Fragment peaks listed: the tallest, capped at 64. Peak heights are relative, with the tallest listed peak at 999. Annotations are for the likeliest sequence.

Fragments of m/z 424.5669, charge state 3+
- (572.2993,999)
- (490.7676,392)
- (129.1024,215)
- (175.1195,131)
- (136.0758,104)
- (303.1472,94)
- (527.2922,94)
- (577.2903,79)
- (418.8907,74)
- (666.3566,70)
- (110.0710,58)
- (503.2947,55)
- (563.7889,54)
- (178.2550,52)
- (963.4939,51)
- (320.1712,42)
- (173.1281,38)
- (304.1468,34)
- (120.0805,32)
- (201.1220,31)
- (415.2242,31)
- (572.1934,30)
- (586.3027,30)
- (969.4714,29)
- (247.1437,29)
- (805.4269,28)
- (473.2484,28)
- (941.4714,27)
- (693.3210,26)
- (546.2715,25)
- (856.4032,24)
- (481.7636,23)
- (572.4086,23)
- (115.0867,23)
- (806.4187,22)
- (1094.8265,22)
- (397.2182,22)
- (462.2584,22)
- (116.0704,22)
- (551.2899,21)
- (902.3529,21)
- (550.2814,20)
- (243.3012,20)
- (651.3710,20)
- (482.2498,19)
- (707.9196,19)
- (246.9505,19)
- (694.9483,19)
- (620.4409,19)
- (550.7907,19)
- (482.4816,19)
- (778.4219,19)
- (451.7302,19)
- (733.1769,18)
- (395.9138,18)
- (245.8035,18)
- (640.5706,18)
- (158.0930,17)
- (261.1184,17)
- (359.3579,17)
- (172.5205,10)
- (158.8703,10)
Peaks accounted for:
y1 +R 175.1195
y5 503.2947
y6 +Y 666.3566
y8++ +TR 462.2584
y9++ +G 490.7676
y10++ +Y 572.2993
y1-NH3 158.0930
y7-NH3 805.4269
y9-NH3 963.4939
y9-H2O++ 481.7636
y9-NH3++ 482.2498
y10-NH3++ 563.7889
prec-NH3+++ 418.8907
int(SL-CO) 173.1281
int(SL) 201.1220
int(RY) 320.1712
immonium Y 136.0758
Matches:
1. KYGTRYGASLR (prob. 99%)
PTMs: none
Elemental formula: C56H90N18O16
Precursor error: +0.5 ppm
Matched intensity: 60%
Backbone bonds with an ion: 6 of 10
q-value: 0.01
Organism: Homo sapiens
Precursor neutral mass: 1270.679 Da
Residues whose order the peaks leave open: T4-R5, G7-L10

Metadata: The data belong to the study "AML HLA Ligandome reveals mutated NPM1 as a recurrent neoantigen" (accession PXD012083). Derived from Homo sapiens. Recorded for this sample: clinical group: acute myeloid leukemia; extract: HLA-bound peptides (immunoprecipitation). Digestion: none; peptides measured without protease treatment. Ions fragmented via HCD.